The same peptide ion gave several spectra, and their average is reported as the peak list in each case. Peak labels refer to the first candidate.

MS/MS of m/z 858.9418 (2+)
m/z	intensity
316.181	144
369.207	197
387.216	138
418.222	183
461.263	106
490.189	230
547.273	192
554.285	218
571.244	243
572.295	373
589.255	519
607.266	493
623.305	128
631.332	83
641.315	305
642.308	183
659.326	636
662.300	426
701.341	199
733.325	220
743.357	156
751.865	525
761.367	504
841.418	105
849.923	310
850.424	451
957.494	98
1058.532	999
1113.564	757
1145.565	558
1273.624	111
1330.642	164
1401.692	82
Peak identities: y5 at 547.273, y6 +D at 662.300, y7 +V at 761.367, y10 +PTV at 1058.532, y11 +S at 1145.565, y12 +Q at 1273.624, y13 +G at 1330.642, y14²⁺ +A at 701.341, y15²⁺ +T at 751.865, b3 +TLT at 316.181, b4 +A at 387.216, b6 +GQ at 572.295, b7 +S at 659.326, y7-H2O at 743.357, b4-H2O at 369.207, b6-H2O at 554.285, b7-H2O at 641.315, a7 at 631.332, precursor-H2O²⁺ at 849.923, precursor-NH3²⁺ at 850.424, b7-H2O 13C at 642.308
Potential peptides:
  TLTAGQSPTVVDTDVGR - secure, 99%
Elemental formula: C71H121N21O28
Theoretical neutral mass: 1715.8690 Da
Cleavages seen: 9 of 16
Residues the ladder does not order: T1-L2, P8-V10, T13-R17

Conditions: The sample under study is from Zea mays. Acquired with CID fragmentation.